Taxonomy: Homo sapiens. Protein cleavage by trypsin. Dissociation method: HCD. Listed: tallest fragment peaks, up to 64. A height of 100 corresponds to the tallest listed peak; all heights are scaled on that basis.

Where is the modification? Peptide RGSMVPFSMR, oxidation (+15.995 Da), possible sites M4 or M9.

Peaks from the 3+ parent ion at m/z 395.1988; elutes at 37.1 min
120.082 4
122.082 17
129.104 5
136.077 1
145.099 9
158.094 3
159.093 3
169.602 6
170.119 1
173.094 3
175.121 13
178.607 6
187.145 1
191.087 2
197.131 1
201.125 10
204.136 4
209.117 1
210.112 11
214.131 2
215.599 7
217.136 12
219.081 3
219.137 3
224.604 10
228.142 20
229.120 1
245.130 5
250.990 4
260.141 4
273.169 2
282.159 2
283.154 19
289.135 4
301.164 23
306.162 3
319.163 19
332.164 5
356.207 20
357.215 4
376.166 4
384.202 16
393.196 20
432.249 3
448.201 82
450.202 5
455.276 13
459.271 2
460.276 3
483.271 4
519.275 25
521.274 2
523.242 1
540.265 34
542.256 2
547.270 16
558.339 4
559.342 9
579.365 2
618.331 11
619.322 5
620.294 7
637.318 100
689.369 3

The modification is assigned to M4: RGSM(ox)VPFSMR. b4 at 448.201, y4 at 540.265 and y5 at 637.318: consistent with M4, not with M9.

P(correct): 0.99
Peaks accounted for: y5 (637.318) | b4 (448.201) | y4 (540.265) | a5 (519.275) | b3 (301.164) | y3 (393.196) | y5^2 (319.163) | b3-H2O (283.154) | b5 (547.270) | b4-CH4SO (384.202) | y1 (175.121) | int(PF-CO) (217.136) | b4^2 (224.604) | b4-H2O^2 (215.599) | y5-NH3 (620.294) | int(PFS) (332.164) | int(PF) (245.130) | y3-NH3 (376.166) | imm F (120.082) | b5-CH4SO (483.271) | y2-NH3 (289.135) | y1-NH3 (158.094) | y2 (306.162) | int(SM) (219.081) | b2 (214.131) | int(SM-CO) (191.087) | a3 (273.169) | y4-NH3 (523.242) | int(VP) (197.131)